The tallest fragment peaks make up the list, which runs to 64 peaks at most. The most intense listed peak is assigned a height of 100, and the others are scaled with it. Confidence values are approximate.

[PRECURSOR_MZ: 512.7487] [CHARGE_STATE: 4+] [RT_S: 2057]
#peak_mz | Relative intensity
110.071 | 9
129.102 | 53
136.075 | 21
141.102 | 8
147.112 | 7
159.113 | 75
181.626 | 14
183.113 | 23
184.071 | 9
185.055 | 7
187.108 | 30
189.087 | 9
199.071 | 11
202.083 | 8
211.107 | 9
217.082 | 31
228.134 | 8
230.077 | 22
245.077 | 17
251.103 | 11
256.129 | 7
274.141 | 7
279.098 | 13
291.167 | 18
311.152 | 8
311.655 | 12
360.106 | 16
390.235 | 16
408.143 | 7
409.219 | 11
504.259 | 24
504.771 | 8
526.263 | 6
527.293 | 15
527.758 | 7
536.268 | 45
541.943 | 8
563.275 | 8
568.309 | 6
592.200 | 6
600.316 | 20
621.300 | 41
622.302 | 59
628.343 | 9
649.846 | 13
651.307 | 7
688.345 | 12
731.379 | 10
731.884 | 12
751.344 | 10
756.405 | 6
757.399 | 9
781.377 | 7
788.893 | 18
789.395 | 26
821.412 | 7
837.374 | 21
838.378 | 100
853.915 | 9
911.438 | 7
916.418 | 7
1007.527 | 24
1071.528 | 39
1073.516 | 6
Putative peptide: LNDEDYVKPAM[Oxidation]QTHVGSK
Probability: 0.99
Modified residues: oxidation on M11 | Formula: C87H138N24O31S | Theoretical neutral mass: 2046.9681 Da | Precursor error: -1.2 ppm | Intensity explained: 41% | Cleavages seen: 12 of 17 | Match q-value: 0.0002 | Precursor neutral mass: 2046.966 Da
Peak annotations: 147.112 (y1); 291.167 (y3); 390.235 (y4); 527.293 (y5); 628.343 (y6); 756.405 (y7); 1071.528 (y10); 536.268 (y10 2+); 600.316 (y11 2+); 649.846 (y12 2+); 731.379 (y13 2+); 788.893 (y14 2+); 526.263 (y14 3+); 228.134 (b2); 129.102 (y1-H2O); 274.141 (y3-NH3); 187.108 (y4-NH3 2+); 1007.527 (y10-CH4SO); 527.758 (y10-NH3 2+); 211.107 (b2-NH3); 360.106 (internal DED); 408.143 (internal EDY); 110.071 (immonium H); 136.075 (immonium Y); 731.884 (y13 2+ iso1); 789.395 (y14 2+ iso1)

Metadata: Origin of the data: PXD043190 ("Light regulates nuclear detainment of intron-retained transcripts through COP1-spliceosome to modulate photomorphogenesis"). The sample comes from Arabidopsis thaliana. Proteolytic enzyme: trypsin. Fragmentation by HCD; spectra measured on Orbitrap Fusion.